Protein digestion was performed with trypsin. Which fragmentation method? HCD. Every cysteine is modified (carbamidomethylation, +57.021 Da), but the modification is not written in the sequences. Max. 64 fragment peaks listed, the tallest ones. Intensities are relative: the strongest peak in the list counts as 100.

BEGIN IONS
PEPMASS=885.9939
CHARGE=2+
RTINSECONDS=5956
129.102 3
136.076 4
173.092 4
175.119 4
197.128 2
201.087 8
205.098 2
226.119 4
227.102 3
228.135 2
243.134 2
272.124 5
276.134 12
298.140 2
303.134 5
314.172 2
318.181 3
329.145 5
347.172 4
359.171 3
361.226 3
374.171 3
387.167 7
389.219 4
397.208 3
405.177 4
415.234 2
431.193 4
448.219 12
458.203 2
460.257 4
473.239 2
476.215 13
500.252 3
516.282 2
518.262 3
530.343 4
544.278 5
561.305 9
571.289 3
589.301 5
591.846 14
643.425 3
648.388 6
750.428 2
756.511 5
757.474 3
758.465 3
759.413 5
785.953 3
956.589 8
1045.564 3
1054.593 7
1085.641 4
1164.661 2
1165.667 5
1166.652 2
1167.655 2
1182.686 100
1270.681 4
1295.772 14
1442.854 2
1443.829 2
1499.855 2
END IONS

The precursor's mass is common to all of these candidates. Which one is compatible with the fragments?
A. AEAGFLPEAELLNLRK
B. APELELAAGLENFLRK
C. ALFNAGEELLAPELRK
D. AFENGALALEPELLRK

AEAGFLPEAELLNLRK, option A. The b and y ion matches total 17 for A, 1 for B, 0 for C and 0 for D.

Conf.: 99%
Labelled peaks: 530.343 y4, 643.425 y5, 756.511 y6, 956.589 y8, 1085.641 y9, 1182.686 y10, 591.846 y10^2, 1295.772 y11, 648.388 y11^2, 1499.855 y13, 750.428 y13^2, 785.953 y14^2, 201.087 b2, 272.124 b3, 329.145 b4, 476.215 b5, 589.301 b6, 129.102 y1-H2O, 1165.667 y10-NH3, 458.203 b5-H2O, 571.289 b6-H2O, 173.092 a2, 448.219 a5, 561.305 a6, 205.098 int. GF, 227.102 int. PE, 228.135 int. LN, 243.134 int. EL, 276.134 int. AGF, 298.140 int. PEA, 314.172 int. AEL, 318.181 int. GFL, 389.219 int. AGFL, 405.177 int. EAGF, 415.234 int. GFLP